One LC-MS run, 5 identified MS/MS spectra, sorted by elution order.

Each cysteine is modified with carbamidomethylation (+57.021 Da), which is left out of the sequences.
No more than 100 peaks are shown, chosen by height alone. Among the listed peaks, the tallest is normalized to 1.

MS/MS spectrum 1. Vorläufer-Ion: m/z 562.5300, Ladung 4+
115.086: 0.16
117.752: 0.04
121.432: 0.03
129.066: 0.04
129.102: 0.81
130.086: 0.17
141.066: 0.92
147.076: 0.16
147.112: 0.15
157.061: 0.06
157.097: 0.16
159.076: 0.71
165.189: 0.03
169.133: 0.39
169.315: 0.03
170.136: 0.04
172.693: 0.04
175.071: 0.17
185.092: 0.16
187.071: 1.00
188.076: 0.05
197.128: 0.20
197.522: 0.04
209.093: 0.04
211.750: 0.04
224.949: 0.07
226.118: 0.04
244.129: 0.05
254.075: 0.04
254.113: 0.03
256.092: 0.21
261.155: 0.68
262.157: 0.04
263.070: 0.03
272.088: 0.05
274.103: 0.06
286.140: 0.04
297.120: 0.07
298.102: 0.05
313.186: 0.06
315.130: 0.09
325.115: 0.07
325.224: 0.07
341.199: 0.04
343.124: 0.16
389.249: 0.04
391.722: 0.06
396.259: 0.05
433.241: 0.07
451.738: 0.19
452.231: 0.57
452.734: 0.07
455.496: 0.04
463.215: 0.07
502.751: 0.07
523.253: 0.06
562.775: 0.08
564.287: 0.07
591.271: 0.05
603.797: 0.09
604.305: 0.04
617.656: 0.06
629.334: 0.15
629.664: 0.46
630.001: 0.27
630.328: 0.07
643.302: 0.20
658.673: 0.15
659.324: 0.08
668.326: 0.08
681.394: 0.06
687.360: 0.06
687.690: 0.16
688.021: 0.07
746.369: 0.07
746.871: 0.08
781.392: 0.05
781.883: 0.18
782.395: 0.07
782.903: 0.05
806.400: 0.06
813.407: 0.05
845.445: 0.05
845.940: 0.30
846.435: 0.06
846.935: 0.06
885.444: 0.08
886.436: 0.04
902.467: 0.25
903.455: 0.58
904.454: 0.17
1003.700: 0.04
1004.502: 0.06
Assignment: ADSSPVKAGVETTTPSKQSN[Deamidated]NK
Confidence in the match: 85%
Alternatives: other (confidence 15%)
PTMs: deamidation on N20; Elemental formula: C92H155N27O38; Share of listed intensity explained: 74%; Backbone bonds with an ion: 16 of 21
Fragment ions: internal AG (129.066); y1-H2O (129.102); y1-NH3 (130.086); internal SS-CO (147.076); y1 (147.112); internal SS-H2O (157.061); internal GV (157.097); a2 (159.076); internal PV-CO (169.133); internal PV-CO isotope (170.136); internal SS (175.071); internal SP (185.092); b2 (187.071); b2 isotope (188.076); internal PV (197.128); y2-NH3 (244.129); b3-H2O (256.092); y2 (261.155); y2 isotope (262.157); b3 (274.103); internal GVE (286.140); internal PSK (313.186); internal PVK (325.224); b4-H2O (343.124); internal PVKA (396.259); y8++ (452.231); y8++ isotope (452.734); y4 (463.215); y9++ (502.751); y16+++ (564.287); y5 (591.271); y11++ (603.797); y18+++ (629.664); y18+++ isotope (630.001); internal PSKQSN[Deamidated] (643.302); y19+++ (658.673); y12-H2O++ (659.324); y12++ (668.326); y20+++ (687.690); y20+++ isotope (688.021); y14++ (746.369); y14++ isotope (746.871); y15++ (781.883); y7 (806.400); b9 (813.407); y16++ (845.940); y16++ isotope (846.435); y16++ 2nd isotope (846.935); y8-H2O (885.444); y8-NH3 (886.436); y8 (903.455); y8 isotope (904.454); y9 (1004.502)

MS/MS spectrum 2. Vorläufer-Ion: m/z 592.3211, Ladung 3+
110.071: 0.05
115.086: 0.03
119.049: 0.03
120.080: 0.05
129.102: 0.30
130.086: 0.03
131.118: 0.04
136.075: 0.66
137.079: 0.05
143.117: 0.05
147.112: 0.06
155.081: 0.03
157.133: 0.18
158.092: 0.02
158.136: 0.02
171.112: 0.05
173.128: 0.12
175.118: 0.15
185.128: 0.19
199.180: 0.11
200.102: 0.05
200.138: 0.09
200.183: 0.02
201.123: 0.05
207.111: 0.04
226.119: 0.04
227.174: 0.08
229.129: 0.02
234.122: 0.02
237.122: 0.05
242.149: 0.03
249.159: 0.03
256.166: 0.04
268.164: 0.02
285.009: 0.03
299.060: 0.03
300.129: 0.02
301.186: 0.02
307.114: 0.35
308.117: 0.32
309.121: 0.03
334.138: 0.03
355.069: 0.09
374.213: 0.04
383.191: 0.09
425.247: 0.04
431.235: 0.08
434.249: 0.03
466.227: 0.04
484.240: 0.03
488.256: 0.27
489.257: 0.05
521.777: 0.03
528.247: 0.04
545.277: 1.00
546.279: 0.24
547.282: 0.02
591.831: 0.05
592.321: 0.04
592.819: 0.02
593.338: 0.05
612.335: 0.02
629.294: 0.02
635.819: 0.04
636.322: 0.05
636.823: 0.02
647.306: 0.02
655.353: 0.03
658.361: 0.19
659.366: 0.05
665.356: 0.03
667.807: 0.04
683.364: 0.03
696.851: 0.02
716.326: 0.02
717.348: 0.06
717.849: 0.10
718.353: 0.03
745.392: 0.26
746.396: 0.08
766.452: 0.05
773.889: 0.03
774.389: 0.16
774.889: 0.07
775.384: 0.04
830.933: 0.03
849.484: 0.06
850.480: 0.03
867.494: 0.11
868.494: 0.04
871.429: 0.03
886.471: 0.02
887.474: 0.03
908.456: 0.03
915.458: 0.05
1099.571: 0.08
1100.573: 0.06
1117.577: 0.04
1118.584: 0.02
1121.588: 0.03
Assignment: LAAKPGLDTYSLGGGGAAR
Confidence in the match: 99%
PTMs: none; Elemental formula: C77H127N23O25; Share of listed intensity explained: 60%; Backbone bonds with an ion: 10 of 18
Fragment ions: immonium Y (136.075); immonium Y isotope (137.079); internal GL-CO (143.117); internal PG (155.081); a2 (157.133); y1-NH3 (158.092); a2 isotope (158.136); internal GL (171.112); internal SL-CO (173.128); y1 (175.118); b2 (185.128); internal GAA (200.102); internal AK (200.138); internal SL (201.123); y2-NH3 (229.129); b3 (256.166); internal PGL (268.164); y4 (374.213); internal PGLD (383.191); b9-H2O++ (425.247); y5 (431.235); b9++ (434.249); internal PGLDT (484.240); y6 (488.256); y6 isotope (489.257); y7-NH3 (528.247); y7 (545.277); y7 isotope (546.279); y7 2nd isotope (547.282); precursor+++ (592.321); internal PGLDTY (647.306); y8 (658.361); y8 isotope (659.366); y9 (745.392); y9 isotope (746.396); b9-H2O (849.484); b9-H2O isotope (850.480); b9 (867.494); b9 isotope (868.494); y10 (908.456); b11-H2O (1099.571); b11-H2O isotope (1100.573); b11 (1117.577); b11 isotope (1118.584)

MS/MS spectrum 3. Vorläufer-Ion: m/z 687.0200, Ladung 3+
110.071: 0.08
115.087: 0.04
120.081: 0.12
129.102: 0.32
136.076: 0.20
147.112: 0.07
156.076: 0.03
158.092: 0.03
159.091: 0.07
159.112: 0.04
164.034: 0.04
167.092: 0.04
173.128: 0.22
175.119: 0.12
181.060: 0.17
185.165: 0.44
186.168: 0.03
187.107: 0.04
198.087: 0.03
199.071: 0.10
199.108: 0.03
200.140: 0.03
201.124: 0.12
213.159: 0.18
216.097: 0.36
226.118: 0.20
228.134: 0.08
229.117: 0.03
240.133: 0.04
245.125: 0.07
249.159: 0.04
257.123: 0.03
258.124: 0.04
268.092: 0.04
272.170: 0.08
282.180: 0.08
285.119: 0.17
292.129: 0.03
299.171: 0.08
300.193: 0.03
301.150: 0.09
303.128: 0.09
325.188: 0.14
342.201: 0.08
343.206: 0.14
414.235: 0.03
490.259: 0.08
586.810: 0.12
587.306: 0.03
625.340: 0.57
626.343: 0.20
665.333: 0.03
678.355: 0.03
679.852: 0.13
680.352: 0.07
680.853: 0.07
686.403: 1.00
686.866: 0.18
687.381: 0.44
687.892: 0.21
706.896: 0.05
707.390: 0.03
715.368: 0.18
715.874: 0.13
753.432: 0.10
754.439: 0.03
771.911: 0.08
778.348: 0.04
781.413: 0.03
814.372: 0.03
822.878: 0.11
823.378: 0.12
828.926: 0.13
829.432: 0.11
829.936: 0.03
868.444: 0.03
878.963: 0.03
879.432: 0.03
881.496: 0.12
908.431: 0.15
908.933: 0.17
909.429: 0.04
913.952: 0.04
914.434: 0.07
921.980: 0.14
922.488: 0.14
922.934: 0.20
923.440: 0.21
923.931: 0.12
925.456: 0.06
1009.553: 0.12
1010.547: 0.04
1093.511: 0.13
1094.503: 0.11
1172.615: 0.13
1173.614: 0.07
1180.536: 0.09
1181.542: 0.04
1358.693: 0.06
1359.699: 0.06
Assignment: [Acetyl]-SVSSNLAWYQQKPGQAPR
Confidence in the match: 99%
PTMs: acetylation on the N-terminus; Elemental formula: C91H139N27O28; Share of listed intensity explained: 31%; Backbone bonds with an ion: 13 of 17
Fragment ions: immonium Y (136.076); y1-NH3 (158.092); immonium W (159.091); y1 (175.119); a2 (201.124); b2 (229.117); internal GQA (257.123); y2 (272.170); internal NLA (299.171); y3 (343.206); y10++ (586.810); y10++ isotope (587.306); y6 (625.340); y6 isotope (626.343); y11++ (679.852); y11++ isotope (680.352); y11++ 2nd isotope (680.853); y12++ (715.368); y12++ isotope (715.874); y7 (753.432); y7 isotope (754.439); y13++ (771.911); y14++ (828.926); y14++ isotope (829.432); y14++ 2nd isotope (829.936); y8 (881.496); y9 (1009.553); y10 (1172.615); y10 isotope (1173.614); y11 (1358.693); y11 isotope (1359.699)

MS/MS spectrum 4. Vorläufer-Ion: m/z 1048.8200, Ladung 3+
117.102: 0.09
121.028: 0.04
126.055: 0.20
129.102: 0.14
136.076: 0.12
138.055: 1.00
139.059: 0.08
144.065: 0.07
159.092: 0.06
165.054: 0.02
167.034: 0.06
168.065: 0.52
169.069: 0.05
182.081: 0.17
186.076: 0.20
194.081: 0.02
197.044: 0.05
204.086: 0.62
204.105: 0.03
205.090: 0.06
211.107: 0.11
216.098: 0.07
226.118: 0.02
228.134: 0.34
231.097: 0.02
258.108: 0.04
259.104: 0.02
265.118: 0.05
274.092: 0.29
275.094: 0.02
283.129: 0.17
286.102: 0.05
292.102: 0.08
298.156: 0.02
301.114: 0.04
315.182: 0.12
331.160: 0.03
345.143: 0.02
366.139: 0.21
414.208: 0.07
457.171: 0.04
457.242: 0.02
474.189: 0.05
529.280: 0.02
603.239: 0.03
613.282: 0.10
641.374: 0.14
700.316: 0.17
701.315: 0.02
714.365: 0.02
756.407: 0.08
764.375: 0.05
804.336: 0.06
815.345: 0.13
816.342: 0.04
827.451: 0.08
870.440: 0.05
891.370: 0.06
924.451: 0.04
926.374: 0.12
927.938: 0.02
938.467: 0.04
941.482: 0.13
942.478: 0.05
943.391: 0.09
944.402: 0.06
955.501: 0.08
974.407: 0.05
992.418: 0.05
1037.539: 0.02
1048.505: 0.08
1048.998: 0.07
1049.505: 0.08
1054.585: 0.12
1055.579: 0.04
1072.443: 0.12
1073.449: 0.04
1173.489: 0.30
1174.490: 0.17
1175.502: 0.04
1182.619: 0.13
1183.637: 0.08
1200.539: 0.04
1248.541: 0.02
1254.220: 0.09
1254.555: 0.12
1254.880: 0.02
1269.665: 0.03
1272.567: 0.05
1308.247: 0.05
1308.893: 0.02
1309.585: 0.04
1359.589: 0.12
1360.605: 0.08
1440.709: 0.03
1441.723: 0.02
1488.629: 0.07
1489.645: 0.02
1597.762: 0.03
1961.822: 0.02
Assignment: VQWKVDNALQSGNSQESVTEQDSKDSTY picked at isotope +1
Confidence in the match: 90%
PTMs: none; Elemental formula: C131H203N37O53; Share of listed intensity explained: 41%; Backbone bonds with an ion: 22 of 27
Fragment ions: immonium Y (136.076); immonium W (159.092); y1 (182.081); b2-NH3 (211.107); b2 (228.134); internal SGN (259.104); y2-H2O (265.118); y2 (283.129); internal DNA (301.114); internal DSK (331.160); internal SQE (345.143); b3 (414.208); internal KVDN (457.242); internal WKVD (529.280); y5 (613.282); b5 (641.374); y6 (700.316); y6 isotope (701.315); b6 (756.407); b14++ (764.375); y7 (815.345); y7 isotope (816.342); b7 (870.440); b8-NH3 (924.451); y8-NH3 (926.374); b17-NH3++ (927.938); b8 (941.482); b8 isotope (942.478); y8 (943.391); y8 isotope (944.402); b9-NH3 (1037.539); b9 (1054.585); y9 (1072.443); y9 isotope (1073.449); y10 (1173.489); y10 isotope (1174.490); y10 2nd isotope (1175.502); b10 (1182.619); b11 (1269.665); y11 (1272.567); y12 (1359.589); b13 (1440.709); b13 isotope (1441.723); y13 (1488.629); y13 isotope (1489.645); y18 (1961.822)

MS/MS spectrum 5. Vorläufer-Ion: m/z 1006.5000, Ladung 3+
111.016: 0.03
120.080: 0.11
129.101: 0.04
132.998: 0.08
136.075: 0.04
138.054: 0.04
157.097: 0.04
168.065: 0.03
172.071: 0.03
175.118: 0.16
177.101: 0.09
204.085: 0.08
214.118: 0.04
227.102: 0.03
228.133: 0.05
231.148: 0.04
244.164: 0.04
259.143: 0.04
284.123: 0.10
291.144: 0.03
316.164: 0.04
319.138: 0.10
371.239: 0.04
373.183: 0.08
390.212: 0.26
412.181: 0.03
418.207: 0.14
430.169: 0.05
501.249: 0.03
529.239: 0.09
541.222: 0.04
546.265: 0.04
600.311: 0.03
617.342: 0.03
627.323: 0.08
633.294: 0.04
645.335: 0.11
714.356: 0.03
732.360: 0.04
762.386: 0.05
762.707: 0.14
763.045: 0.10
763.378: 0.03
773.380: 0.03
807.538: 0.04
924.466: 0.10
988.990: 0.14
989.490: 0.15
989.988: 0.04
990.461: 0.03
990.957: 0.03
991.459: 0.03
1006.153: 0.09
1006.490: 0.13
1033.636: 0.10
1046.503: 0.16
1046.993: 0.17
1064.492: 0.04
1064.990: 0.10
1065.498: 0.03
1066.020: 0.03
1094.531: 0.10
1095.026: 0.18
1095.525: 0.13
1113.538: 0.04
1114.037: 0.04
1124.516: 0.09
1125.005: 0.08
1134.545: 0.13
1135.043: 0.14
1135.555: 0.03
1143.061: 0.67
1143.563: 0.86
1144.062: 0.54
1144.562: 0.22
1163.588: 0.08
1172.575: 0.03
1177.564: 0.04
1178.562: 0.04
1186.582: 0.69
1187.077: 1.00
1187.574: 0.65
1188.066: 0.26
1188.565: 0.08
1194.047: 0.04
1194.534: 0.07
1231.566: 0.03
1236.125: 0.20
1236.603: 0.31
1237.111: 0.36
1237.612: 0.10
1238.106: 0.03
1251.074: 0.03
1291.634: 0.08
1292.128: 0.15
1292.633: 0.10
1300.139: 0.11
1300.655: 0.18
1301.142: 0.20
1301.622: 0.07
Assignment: GFGGVQVSPPNENVAIYNPFRPWWER picked at isotope +1
Confidence in the match: 90%
PTMs: none; Elemental formula: C141H198N38O37; Share of listed intensity explained: 66%; Backbone bonds with an ion: 10 of 25
Fragment ions: immonium F (120.080); internal GV-CO (129.101); immonium Y (136.075); internal GV (157.097); y1 (175.118); a2 (177.101); internal NV (214.118); internal VQ (228.133); a4 (291.144); b4 (319.138); a5 (390.212); b5 (418.207); b6-NH3 (529.239); b6 (546.265); a7 (617.342); b7-H2O (627.323); b7 (645.335); b8-H2O (714.356); b8 (732.360); y5 (773.380); y14++ (924.466); y15++ (988.990); y15++ isotope (989.490); y15++ 2nd isotope (989.988); y17++ (1094.531); y17++ isotope (1095.026); y17++ 2nd isotope (1095.525); y18-NH3++ (1134.545); y18-NH3++ isotope (1135.043); y18++ (1143.061); y18++ isotope (1143.563); y18++ 2nd isotope (1144.062); y18++ 3rd isotope (1144.562); y19-H2O++ (1177.564); y19++ (1186.582); y19++ isotope (1187.077); y19++ 2nd isotope (1187.574); y19++ 3rd isotope (1188.066); y20++ (1236.125); y21-NH3++ (1291.634); y21-NH3++ isotope (1292.128); y21-NH3++ 2nd isotope (1292.633); y21++ (1300.139)

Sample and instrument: The specimen is from Homo sapiens. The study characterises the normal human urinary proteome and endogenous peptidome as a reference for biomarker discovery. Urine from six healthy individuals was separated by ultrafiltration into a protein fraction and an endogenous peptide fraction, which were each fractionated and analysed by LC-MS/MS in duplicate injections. Experimental condition: material: urine; clinical group: healthy; extract: protein fraction (ultrafiltration retentate, digested); fraction: fraction 6; method: LC-MS/MS, Q Exactive. Ion dissociation was performed by HCD.